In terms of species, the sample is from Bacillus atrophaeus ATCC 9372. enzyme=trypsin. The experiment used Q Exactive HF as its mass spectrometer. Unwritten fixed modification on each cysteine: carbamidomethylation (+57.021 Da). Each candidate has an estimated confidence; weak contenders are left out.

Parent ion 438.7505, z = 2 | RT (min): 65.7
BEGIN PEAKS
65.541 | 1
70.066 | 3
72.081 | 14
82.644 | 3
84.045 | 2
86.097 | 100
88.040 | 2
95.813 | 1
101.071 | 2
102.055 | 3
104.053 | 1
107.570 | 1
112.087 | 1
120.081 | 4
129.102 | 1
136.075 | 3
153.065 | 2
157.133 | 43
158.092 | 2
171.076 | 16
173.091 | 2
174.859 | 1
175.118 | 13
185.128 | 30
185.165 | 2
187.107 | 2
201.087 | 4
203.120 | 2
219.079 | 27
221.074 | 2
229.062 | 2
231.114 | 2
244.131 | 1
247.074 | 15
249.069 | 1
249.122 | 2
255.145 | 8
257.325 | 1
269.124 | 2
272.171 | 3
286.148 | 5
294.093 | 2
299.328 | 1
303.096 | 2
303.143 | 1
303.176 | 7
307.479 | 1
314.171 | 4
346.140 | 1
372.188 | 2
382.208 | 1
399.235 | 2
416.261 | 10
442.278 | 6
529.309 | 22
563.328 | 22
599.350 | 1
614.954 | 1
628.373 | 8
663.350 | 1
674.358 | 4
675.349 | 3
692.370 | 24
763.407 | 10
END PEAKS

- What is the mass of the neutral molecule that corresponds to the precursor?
  875.486 Da, from (m/z − 1.00728) × 2.

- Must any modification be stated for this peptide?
  No, nothing to report.

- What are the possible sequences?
  LAEFLQR (0.99)

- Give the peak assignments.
  175.12 → y1
303.18 → y2
416.26 → y3
563.33 → y4
692.37 → y5
763.41 → y6
382.21 → y6^2+
185.13 → b2
314.17 → b3
158.09 → y1-NH3
286.15 → y2-NH3
399.24 → y3-NH3
674.36 → y5-H2O
675.35 → y5-NH3
157.13 → a2
173.09 → int AE-CO
201.09 → int AE
84.05 → imm E-H2O
86.10 → imm L/I
101.07 → imm Q
102.06 → imm E
112.09 → imm R-NH3
120.08 → imm F
Another precursor seems to contribute: DMVSGLPR (2+, m/z 437.73): b2 247.07, y2 272.17, b3 346.14, y4 442.28, y5 529.31, y6 628.37